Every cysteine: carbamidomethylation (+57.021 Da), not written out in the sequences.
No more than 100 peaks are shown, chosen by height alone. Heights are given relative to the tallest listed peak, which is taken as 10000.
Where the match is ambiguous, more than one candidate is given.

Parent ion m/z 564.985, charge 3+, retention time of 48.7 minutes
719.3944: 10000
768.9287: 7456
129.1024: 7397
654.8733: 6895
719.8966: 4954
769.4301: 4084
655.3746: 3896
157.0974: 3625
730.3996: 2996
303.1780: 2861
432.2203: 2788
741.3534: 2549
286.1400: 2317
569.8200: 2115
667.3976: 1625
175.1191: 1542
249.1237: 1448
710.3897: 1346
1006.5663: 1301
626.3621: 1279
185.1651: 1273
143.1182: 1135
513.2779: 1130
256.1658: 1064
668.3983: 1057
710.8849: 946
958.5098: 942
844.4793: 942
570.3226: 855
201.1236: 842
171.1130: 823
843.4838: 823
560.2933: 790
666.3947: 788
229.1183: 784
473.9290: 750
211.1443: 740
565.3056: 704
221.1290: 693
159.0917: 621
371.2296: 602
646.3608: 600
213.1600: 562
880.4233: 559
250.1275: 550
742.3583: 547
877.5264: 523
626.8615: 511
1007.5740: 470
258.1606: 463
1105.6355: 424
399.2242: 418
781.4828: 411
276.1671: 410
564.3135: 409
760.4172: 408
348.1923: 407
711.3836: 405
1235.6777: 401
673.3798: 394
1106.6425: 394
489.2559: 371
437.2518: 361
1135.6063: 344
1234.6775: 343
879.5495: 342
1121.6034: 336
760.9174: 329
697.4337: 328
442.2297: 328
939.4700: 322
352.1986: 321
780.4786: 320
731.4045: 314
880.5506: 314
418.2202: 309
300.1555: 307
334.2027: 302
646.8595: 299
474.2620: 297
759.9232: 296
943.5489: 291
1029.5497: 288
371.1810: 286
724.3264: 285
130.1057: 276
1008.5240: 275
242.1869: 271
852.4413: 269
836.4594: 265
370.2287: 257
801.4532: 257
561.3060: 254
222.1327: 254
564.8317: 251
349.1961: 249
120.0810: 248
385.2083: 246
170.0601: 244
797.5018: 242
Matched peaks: {"129.1024": "a1", "130.1057": "a1 iso1", "143.1182": "GI-CO internal", "157.0974": "b1", "171.1130": "GI internal", "175.1191": "y1", "201.1236": "VE-CO internal", "229.1183": "VE internal", "242.1869": "LK internal", "256.1658": "b2", "286.1400": "VEG internal", "300.1555": "EGI internal", "303.1780": "y2", "371.1810": "y6++", "385.2083": "b3", "399.2242": "VEGI internal", "432.2203": "y3", "442.2297": "b4", "513.2779": "y8++", "561.3060": "y9-NH3++", "569.8200": "y9++", "570.3226": "y9++ iso1", "626.3621": "y10++", "626.8615": "y10++ iso1", "646.3608": "y11-NH3++", "646.8595": "y11-NH3++ iso1", "654.8733": "y11++", "655.3746": "y11++ iso1", "710.3897": "y12-H2O++", "710.8849": "y12-H2O++ iso1", "711.3836": "y12-H2O++ iso2", "719.3944": "y12++", "719.8966": "y12++ iso1", "724.3264": "y6-NH3", "741.3534": "y6", "742.3583": "y6 iso1", "759.9232": "b13++", "760.4172": "y13-NH3++", "760.9174": "y13-NH3++ iso1", "768.9287": "y13++", "769.4301": "y13++ iso1", "880.4233": "y7-NH3", "1008.5240": "y8-NH3", "1121.6034": "y9-NH3"}
Hits:
* [+43.0058]-IVEGILKRPPDEQR, 99%
Mods: carbamylation on the N-terminus
Calculated mass: 1691.9319 Da
Explained intensity: 72%
Bonds covered: 10 of 13
Measured neutral mass: 1691.933 Da
Residues whose order the peaks leave open: K7-R8, P9-D11

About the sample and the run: Sampled organism(s): Homo sapiens. The sample: clinical group: histologically normal; time: adult; material: natural killer cells; extract: basic reversed-phase peptide fractionation; method: basic reversed-phase fractionation, LTQ Orbitrap Elite; fraction: 20. Protein cleavage by trypsin. Fragmented using HCD.